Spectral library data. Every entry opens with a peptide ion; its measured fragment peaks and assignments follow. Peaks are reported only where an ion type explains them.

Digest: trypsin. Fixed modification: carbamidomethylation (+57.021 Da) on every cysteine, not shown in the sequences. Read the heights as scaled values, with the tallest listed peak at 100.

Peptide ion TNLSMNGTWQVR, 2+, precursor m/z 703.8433
<pre>
(129.114, 13%) "Imm-R"
(158.094, 13%) "y1-NH3"
(172.076, 13%) "internal NG"
(175.127, 28%) "y1"
(188.105, 13%) "a2"
(216.100, 100%) "b2"
(228.135, 13%) "internal NL"
(274.197, 17%) "y2"
(311.173, 13%) "b3-H2O"
(312.153, 13%) "b3-NH3"
(398.191, 13%) "b4-H2O"
(402.247, 19%) "y3"
(571.283, 10%) "y4-NH3"
(588.322, 11%) "y4"
(596.318, 9%) "y10²⁺"
(746.414, 29%) "y6"
(843.388, 13%) "y7-NH3"
(860.445, 25%) "y7"
(987.404, 6%) "b9-H2O"
(991.453, 35%) "y8"
(1061.470, 17%) "y9-NH3"
(1078.531, 38%) "y9"
(1191.578, 17%) "y10"
</pre>
Match probability: 99%

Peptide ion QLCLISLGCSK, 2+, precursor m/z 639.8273
<pre>
(224.147, 68%) "b2-H2O"
(225.128, 60%) "b2-NH3"
(234.147, 90%) "y2"
(242.157, 50%) "b2"
(274.122, 60%) "y5-NH3²⁺"
(314.211, 39%) "internal LIS"
(384.167, 82%) "b3-H2O"
(385.156, 91%) "b3-NH3"
(394.172, 57%) "y3"
(402.190, 41%) "b3"
(451.191, 99%) "y4"
(564.279, 60%) "y5"
(610.337, 37%) "b5-H2O"
(630.820, 41%) "prec-H2O²⁺"
(651.308, 100%) "y6"
(764.396, 91%) "y7"
(877.476, 66%) "y8"
(1037.486, 62%) "y9"
</pre>
Match probability: 99%

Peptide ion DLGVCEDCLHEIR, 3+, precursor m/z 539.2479
<pre>
(201.129, 100%) "a2"
(229.118, 55%) "b2"
(288.213, 59%) "y2"
(380.193, 31%) "internal LHE"
(417.249, 40%) "y3"
(554.320, 32%) "y4"
(667.407, 25%) "y5"
(827.402, 14%) "y6"
(942.479, 16%) "y7"
(1071.473, 32%) "y8"
(1231.489, 12%) "y9"
</pre>
Match probability: 99%

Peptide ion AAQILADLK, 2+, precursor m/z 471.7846
<pre>
(130.090, 21%) "y1-NH3"
(143.087, 31%) "b2"
(147.117, 27%) "y1"
(243.175, 8%) "y2-NH3"
(260.198, 100%) "y2"
(271.146, 37%) "b3"
(298.214, 8%) "internal ILA"
(300.158, 69%) "internal LAD"
(357.211, 6%) "y3-H2O"
(358.204, 6%) "y3-NH3"
(375.224, 28%) "y3"
(391.741, 10%) "y7-H2O²⁺"
(413.241, 20%) "internal ILAD"
(428.260, 10%) "y4-H2O"
(446.257, 32%) "y4"
(541.319, 9%) "y5-H2O"
(559.338, 37%) "y5"
(672.425, 45%) "y6"
(782.490, 4%) "y7-H2O"
(783.460, 17%) "y7-NH3"
(800.479, 9%) "y7"
</pre>
Match probability: 99%

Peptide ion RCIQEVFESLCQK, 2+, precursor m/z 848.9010
<pre>
(129.108, 36%) "a1"
(257.161, 31%) "y2-H2O"
(258.146, 42%) "y2-NH3"
(300.120, 37%) "b2-NH3"
(413.199, 18%) "b3-NH3"
(418.169, 22%) "y3-NH3"
(430.222, 33%) "b3"
(435.205, 44%) "y3"
(541.268, 30%) "b4-NH3"
(558.276, 44%) "b4"
(659.333, 55%) "a5"
(670.300, 61%) "b5-NH3"
(687.322, 100%) "b5"
(758.389, 23%) "a6"
(769.360, 47%) "b6-NH3"
(786.401, 22%) "b6"
(933.438, 60%) "b7"
(1062.508, 41%) "b8"
(1121.523, 52%) "y9-H2O"
(1131.520, 33%) "b9-H2O"
(1132.484, 27%) "b9-NH3"
(1149.571, 18%) "b9"
</pre>
Match probability: 99%